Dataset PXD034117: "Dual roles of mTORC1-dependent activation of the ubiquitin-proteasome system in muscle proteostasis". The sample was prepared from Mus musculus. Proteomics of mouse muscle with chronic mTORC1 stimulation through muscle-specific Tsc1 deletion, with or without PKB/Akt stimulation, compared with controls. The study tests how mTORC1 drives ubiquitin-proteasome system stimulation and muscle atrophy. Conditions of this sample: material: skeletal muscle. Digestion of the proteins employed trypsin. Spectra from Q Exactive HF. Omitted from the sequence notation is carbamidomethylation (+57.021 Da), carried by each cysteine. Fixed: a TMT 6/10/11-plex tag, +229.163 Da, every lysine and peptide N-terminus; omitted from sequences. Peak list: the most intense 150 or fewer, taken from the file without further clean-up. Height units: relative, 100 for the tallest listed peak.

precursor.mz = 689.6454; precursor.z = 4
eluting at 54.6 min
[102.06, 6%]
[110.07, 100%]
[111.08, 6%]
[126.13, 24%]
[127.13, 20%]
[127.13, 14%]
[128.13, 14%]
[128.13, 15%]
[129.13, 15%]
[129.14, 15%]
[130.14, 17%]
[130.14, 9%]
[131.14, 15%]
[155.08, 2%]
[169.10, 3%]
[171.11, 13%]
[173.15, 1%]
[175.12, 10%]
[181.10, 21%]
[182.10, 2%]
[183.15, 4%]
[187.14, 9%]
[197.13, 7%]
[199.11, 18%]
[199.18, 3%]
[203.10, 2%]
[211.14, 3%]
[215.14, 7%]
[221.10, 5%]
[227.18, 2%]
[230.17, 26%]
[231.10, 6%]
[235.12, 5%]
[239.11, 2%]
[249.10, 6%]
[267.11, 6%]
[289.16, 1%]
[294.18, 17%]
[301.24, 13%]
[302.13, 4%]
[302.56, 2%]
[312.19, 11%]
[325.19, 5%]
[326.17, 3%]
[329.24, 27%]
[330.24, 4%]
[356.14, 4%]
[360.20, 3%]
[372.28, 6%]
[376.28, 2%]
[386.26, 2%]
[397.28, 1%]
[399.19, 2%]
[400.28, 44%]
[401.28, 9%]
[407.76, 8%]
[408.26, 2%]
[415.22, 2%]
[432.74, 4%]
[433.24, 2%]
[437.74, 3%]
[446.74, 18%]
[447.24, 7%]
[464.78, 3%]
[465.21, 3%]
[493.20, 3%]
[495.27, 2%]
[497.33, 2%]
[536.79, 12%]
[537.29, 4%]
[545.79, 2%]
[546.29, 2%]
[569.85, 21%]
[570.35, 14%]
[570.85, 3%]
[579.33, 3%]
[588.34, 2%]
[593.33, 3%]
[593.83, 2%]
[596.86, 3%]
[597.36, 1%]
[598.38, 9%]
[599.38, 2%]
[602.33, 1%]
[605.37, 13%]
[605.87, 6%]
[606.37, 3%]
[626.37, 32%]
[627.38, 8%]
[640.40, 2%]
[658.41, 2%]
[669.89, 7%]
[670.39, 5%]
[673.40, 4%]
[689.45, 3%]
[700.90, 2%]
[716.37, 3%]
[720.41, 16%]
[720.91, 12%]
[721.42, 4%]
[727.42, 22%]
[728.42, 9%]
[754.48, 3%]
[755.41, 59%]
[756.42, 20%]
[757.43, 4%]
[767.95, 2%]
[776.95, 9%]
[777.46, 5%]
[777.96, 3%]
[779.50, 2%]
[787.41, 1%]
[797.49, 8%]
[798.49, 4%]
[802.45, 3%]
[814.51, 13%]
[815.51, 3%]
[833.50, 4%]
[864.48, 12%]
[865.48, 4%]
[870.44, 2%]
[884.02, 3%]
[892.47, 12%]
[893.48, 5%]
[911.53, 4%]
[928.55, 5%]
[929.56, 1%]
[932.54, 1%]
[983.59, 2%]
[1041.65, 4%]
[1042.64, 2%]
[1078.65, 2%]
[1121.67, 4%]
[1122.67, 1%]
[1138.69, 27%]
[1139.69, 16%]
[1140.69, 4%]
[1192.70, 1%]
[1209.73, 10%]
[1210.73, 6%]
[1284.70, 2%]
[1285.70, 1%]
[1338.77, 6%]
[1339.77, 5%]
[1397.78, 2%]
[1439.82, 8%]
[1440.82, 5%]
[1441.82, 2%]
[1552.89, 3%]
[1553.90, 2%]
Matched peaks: 175.12: y1 +R, 289.16: y2 +N, 360.20: y3 +A, 814.51: y5 +PK, 407.76: y5^2, 928.55: y6 +N, 464.78: y6^2, 1041.65: y7 +L, 1138.69: y8 +P, 569.85: y8^2, 1209.73: y9 +A, 605.37: y9^2, 1338.77: y10 +E, 669.89: y10^2, 1439.82: y11 +T, 720.41: y11^2, 1552.89: y12 +L, 776.95: y12^2, 833.50: y13^2 +L, 884.02: y14^2 +T, 932.54: y15^2 +P, 329.24: b1 +V, 400.28: b2 +A, 497.33: b3 +P, 626.37: b4 +E, 755.41: b5 +E, 892.47: b6 +H, 446.74: b6^2, 495.27: b7^2 +P, 545.79: b8^2 +T, 602.33: b9^2 +L, 797.49: y5-NH3, 911.53: y6-NH3, 1121.67: y8-NH3, 1192.70: y9-NH3, 596.86: y9-NH3^2, 767.95: y12-H2O^2, 437.74: b6-H2O^2, 536.79: b8-H2O^2, 593.33: b9-H2O^2, 301.24: a1, 372.28: a2, 598.38: a4, 727.42: a5, 864.48: a6, 169.10: int AP, 171.11: int PT-CO, 181.10: int PT-H2O, 183.15: int PL-CO, 187.14: int TL-CO, 197.13: int TL-H2O, 199.11: int PT, 199.18: int LL-CO, 203.10: int TE-CO, 211.14: int PL, 215.14: int TL, 227.18: int LL, 231.10: int TE, 235.12: int HP, 239.11: int EH-CO, 249.10: int EH-H2O, 267.11: int EH, 294.18: int PTL-H2O, 302.13: int TEA, 312.19: int PTL, 325.19: int PLN, 356.14: int PEE, 399.19: int TEAP, 415.22: int LTEA, 465.21: int EHPT, 493.20: int PEEH, 640.40: int NPKA, 779.50: int PLNPK, 102.06: imm(E), 110.07: imm(H), 230.17: intact tag, 126.13: reporter ion, 127.13: reporter ion, 127.13: reporter ion, 128.13: reporter ion, 128.13: reporter ion, 129.13: reporter ion, 129.14: reporter ion, 130.14: reporter ion, 130.14: reporter ion, 131.14: reporter ion, 111.08: imm(H) 13C, 182.10: int PT-H2O 13C, 330.24: b1 13C, 401.28: b2 13C, 408.26: y5^2 13C, 447.24: b6^2 13C, 537.29: b8-H2O^2 13C, 546.29: b8^2 13C, 570.35: y8^2 13C, 570.85: y8^2 13C2, 593.83: b9-H2O^2 13C, 597.36: y9-NH3^2 13C, 599.38: a4 13C, 605.87: y9^2 13C, 606.37: y9^2 13C2, 627.38: b4 13C, 670.39: y10^2 13C, 720.91: y11^2 13C, 721.42: y11^2 13C2, 728.42: a5 13C, 756.42: b5 13C, 757.43: b5 13C2, 777.46: y12^2 13C, 777.96: y12^2 13C2, 798.49: y5-NH3 13C, 815.51: y5 13C, 865.48: a6 13C, 893.48: b6 13C, 929.56: y6 13C, 1122.67: y8-NH3 13C, 1139.69: y8 13C, 1140.69: y8 13C2, 1210.73: y9 13C, 1339.77: y10 13C, 1440.82: y11 13C, 1441.82: y11 13C2, 1553.90: y12 13C
Best candidate: VAPEEHPTLLTEAPLNPKANR
Posterior probability: 99%
Runners-up: n/a
Modifications: only the fixed ones
Molecular formula: C117[13C]8H205N31[15N]2O36
Intensity explained: 94%
Bonds covered: 19 of 20
Measured neutral mass: 2754.552 Da
Order taken from the database: P17-K18